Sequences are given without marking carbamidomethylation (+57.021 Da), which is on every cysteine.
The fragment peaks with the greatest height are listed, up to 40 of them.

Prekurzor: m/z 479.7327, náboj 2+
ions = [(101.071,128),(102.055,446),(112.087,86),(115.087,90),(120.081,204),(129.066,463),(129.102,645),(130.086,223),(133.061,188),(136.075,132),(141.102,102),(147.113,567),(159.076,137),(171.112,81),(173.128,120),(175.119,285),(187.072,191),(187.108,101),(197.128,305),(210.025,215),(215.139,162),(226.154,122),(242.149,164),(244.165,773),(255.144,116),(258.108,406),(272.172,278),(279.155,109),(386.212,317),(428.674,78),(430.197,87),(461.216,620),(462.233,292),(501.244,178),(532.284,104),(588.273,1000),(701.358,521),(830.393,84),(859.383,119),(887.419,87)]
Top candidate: AGELSDNPR (prob. 0.99)
Calculated mass: 957.4516 Da; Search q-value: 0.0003; Precursor neutral mass: 957.451 Da; Order not shown by the fragments: none
Peak assignments:
175.119,y1
272.172,y2
386.212,y3
501.244,y4
588.273,y5
701.358,y6
830.393,y7
887.419,y8
129.066,b2
258.108,b3
255.144,y2-17
101.071,a2
102.055,Imm-E
112.087,Imm-R-17

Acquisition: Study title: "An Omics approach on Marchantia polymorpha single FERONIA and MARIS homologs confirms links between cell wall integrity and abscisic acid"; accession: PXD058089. This sample is of Marchantia polymorpha origin. Recorded for this sample: run type: fraction series; material: thallus with rhizoids; pooled conditions: Tak-1, Tak-2, Mpfer-1, Mpmri-1; extract: strong cation exchange fractionation; fraction: SCX fraction 5. Digestion was done with trypsin. Fragmentation by HCD; spectra measured on Q Exactive Plus.